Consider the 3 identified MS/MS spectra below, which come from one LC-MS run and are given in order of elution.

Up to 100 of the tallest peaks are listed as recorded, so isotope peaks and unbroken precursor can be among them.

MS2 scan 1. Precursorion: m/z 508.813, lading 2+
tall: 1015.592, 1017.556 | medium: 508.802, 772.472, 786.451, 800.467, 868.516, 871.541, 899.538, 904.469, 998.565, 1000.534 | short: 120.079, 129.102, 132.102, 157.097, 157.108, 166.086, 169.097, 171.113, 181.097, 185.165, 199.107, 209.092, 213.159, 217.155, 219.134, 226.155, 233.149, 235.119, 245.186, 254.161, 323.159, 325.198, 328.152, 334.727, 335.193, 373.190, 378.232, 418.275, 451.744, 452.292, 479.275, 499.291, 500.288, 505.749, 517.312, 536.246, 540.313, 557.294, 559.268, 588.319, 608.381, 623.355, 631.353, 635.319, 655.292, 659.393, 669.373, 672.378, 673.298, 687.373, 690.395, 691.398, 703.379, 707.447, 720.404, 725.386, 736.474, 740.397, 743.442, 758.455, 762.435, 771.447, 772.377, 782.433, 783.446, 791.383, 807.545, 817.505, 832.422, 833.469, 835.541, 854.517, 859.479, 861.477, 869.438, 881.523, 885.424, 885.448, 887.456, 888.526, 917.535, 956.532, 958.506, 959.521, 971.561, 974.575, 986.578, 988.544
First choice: KPM(ox)KSVLVV [fairly confident, 85%]
Peak annotations:
mz,ion
217.155,y2
226.155,b2
335.193,b6-18^2
373.190,b3
588.319,b5
669.373,b6-18
736.474,b7-64
772.472,a7
800.467,b7
835.541,b8-64
871.541,a8
881.523,b8-18
888.526,y8
899.538,b8

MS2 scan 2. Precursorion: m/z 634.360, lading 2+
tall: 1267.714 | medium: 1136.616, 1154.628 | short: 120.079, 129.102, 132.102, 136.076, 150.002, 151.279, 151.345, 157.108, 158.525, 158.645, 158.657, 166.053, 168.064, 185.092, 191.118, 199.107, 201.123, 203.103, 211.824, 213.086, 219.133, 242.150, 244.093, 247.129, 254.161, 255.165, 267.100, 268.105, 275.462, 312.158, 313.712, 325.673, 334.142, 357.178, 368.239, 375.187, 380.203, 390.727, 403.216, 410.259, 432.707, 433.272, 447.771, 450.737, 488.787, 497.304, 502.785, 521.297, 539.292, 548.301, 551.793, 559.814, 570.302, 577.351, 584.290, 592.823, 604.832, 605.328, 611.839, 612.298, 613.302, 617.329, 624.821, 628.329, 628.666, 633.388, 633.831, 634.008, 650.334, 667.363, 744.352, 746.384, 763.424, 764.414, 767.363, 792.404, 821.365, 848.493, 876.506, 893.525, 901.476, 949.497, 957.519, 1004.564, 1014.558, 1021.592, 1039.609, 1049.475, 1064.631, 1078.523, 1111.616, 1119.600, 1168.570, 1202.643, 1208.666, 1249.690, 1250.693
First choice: RPRQEIIQDL [confident, 99%]
Peak annotations:
mz,ion
132.102,y1
247.129,y2
254.161,b2
255.165,b2 isotope
325.673,b5-17^2
357.178,y3-18
375.187,y3
390.727,b6^2
410.259,b3
502.785,b8-17^2
521.297,b4-17
650.334,b5-17
667.363,b5
763.424,b6-17
876.506,b7-17
893.525,b7
1004.564,b8-17
1014.558,y8
1021.592,b8
1111.616,y9
1119.600,b9-17
1136.616,b9
1267.714,precursor

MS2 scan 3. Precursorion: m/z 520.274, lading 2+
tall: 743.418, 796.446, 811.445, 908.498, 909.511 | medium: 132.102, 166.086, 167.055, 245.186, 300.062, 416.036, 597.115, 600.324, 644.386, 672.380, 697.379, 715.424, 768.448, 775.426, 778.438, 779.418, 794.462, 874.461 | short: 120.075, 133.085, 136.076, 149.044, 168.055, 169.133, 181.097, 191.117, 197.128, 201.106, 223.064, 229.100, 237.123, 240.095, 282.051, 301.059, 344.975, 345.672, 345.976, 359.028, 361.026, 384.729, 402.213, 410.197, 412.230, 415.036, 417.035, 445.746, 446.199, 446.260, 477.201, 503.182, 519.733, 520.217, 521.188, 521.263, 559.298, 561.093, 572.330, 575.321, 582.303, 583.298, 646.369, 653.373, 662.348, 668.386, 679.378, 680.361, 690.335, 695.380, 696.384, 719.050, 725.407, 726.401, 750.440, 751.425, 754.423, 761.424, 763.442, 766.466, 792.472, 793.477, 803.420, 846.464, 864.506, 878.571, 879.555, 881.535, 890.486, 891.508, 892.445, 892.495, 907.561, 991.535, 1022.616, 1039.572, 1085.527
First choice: MPGTRFIAF [confident, 99%]
Peak annotations:
mz,ion
166.086,y1
201.106,a2
229.100,b2
237.123,y2
345.672,b6^2
402.213,b7^2
412.230,int. PGTR
445.746,y8-18^2
559.298,int. PGTRF
653.373,y5
672.380,int. PGTRFI
690.335,b6
754.423,y6
775.426,a7
803.420,b7
811.445,y7
846.464,a8
874.461,b8
890.486,y8-18
908.498,y8

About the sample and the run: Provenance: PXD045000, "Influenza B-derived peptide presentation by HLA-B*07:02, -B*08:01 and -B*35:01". Taxon: Homo sapiens. The samples were not digested with a protease. Acquisition instrument: Q Exactive.